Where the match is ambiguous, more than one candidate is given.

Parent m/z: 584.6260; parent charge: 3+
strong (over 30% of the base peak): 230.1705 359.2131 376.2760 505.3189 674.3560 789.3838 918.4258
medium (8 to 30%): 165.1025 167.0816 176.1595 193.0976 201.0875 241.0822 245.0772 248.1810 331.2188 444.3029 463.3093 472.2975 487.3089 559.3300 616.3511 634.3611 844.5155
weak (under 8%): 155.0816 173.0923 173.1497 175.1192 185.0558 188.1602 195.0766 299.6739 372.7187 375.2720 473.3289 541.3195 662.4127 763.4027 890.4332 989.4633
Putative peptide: (+229.16)-EISDDEAEEEK(+229.16) [firm]
Chemical formula: C67[13C]8H120N14[15N]2O31; Precursor error: +2.7 ppm; Share of listed intensity explained: 76%; Taxon: Mus musculus; Measured neutral mass: 1750.856 Da; Order not fixed by the main ion series: none
Fragment assignments: 173.0923 is int EA-CO, 201.0875 is int EA, 230.1705 is whole tag, 245.0772 is int DE, 331.2188 is a1, 359.2131 is b1, 376.2760 is y1, 444.3029 is a2, 472.2975 is b2, 487.3089 is y2-H2O, 505.3189 is y2, 541.3195 is b3-H2O, 559.3300 is b3, 616.3511 is y3-H2O, 634.3611 is y3, 674.3560 is b4, 763.4027 is y4, 789.3838 is b5, 890.4332 is a6, 918.4258 is b6, 989.4633 is b7

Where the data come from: The biological source of the sample is Mus musculus. The study asks which phosphorylation sites in mouse cortical neurons depend on the kinase SLK. Cultured neurons were transduced with control or shRNA against Slk lentivirus (5 replicates each), TMT10plex-labelled, combined, phospho-enriched and fractionated, so each run holds all conditions mixed. Conditions of this sample: material: cultured cortical neurons; time: 14-15 days in vitro; medium: Basal Medium Eagle with B-27, FBS, glucose, L-glutamine; extract: phosphopeptide enrichment; mixed conditions: control vector (channels 126-128C) and Slk knockdown shRNA (channels 129N-131). Proteins were digested with trypsin. The instrument in this experiment was Q Exactive; ions were fragmented by HCD.